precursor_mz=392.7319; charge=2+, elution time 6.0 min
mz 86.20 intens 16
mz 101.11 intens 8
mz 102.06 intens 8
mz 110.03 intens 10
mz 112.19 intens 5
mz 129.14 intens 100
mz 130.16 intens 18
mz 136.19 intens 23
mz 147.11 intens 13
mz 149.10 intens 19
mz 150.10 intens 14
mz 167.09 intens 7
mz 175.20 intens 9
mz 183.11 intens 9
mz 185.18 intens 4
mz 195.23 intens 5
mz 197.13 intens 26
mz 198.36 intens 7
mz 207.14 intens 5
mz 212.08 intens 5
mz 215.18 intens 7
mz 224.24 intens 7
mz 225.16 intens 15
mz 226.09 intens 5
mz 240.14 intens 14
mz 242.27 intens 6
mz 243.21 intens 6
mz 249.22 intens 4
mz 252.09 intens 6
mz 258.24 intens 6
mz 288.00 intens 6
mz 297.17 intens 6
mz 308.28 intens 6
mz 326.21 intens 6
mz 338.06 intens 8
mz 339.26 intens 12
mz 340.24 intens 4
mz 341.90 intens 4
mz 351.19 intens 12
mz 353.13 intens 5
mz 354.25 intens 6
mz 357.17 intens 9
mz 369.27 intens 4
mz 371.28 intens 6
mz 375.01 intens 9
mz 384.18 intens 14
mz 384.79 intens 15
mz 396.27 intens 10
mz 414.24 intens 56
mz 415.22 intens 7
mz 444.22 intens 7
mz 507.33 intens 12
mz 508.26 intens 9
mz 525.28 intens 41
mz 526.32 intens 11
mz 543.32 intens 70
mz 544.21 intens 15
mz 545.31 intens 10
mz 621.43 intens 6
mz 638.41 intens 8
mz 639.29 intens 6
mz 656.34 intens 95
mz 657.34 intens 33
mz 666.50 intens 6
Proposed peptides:
- KLEGD[Dehydrated]LK (low, 45%)
- KLEGD[Dehydrated]IK (very low, 20%)
- KIEGD[Dehydrated]LK (very low, 20%)
The I/L forms fit the peaks equally well.
Precursor neutral mass: 783.449 Da
Peaks accounted for, assuming the first:
mz 86.20 intens 16 (imm(L/I))
mz 101.11 intens 8 (a_1)
mz 102.06 intens 8 (unknown)
mz 110.03 intens 10 (unknown)
mz 112.19 intens 5 (unknown)
mz 129.14 intens 100 (y_1-H2O)
mz 130.16 intens 18 (unknown)
mz 136.19 intens 23 (unknown)
mz 147.11 intens 13 (y_1)
mz 149.10 intens 19 (unknown)
mz 150.10 intens 14 (unknown)
mz 167.09 intens 7 (unknown)
mz 175.20 intens 9 (unknown)
mz 183.11 intens 9 (unknown)
mz 185.18 intens 4 (unknown)
mz 195.23 intens 5 (unknown)
mz 197.13 intens 26 (unknown)
mz 198.36 intens 7 (unknown)
mz 207.14 intens 5 (unknown)
mz 212.08 intens 5 (unknown)
mz 215.18 intens 7 (unknown)
mz 224.24 intens 7 (b_2-H2O)
mz 225.16 intens 15 (b_2-NH3)
mz 226.09 intens 5 (unknown)
mz 240.14 intens 14 (unknown)
mz 242.27 intens 6 (unknown)
mz 243.21 intens 6 (unknown)
mz 249.22 intens 4 (unknown)
mz 252.09 intens 6 (unknown)
mz 258.24 intens 6 (unknown)
mz 288.00 intens 6 (unknown)
mz 297.17 intens 6 (unknown)
mz 308.28 intens 6 (unknown)
mz 326.21 intens 6 (unknown)
mz 338.06 intens 8 (unknown)
mz 339.26 intens 12 (unknown)
mz 340.24 intens 4 (unknown)
mz 341.90 intens 4 (unknown)
mz 351.19 intens 12 (unknown)
mz 353.13 intens 5 (b_3-H2O)
mz 354.25 intens 6 (b_3-NH3)
mz 357.17 intens 9 (y_3)
mz 369.27 intens 4 (unknown)
mz 371.28 intens 6 (b_3)
mz 375.01 intens 9 (unknown)
mz 384.18 intens 14 (unknown)
mz 384.79 intens 15 (unknown)
mz 396.27 intens 10 (y_4-H2O)
mz 414.24 intens 56 (y_4)
mz 415.22 intens 7 (y_4 13C)
mz 444.22 intens 7 (unknown)
mz 507.33 intens 12 (b_5-H2O)
mz 508.26 intens 9 (unknown)
mz 525.28 intens 41 (b_5)
mz 526.32 intens 11 (b_5 13C)
mz 543.32 intens 70 (y_5)
mz 544.21 intens 15 (y_5 13C)
mz 545.31 intens 10 (unknown)
mz 621.43 intens 6 (unknown)
mz 638.41 intens 8 (b_6)
mz 639.29 intens 6 (unknown)
mz 656.34 intens 95 (y_6)
mz 657.34 intens 33 (y_6 13C)
mz 666.50 intens 6 (unknown)

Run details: Organism of origin: Homo sapiens. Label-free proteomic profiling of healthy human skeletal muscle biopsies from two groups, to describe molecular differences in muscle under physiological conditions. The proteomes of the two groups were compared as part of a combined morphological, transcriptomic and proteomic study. The proteins were cleaved with trypsin. Mass spectrometer Orbitrap Fusion Lumos, fragmentation HCD. Fragment m/z values are accurate only to about 0.5.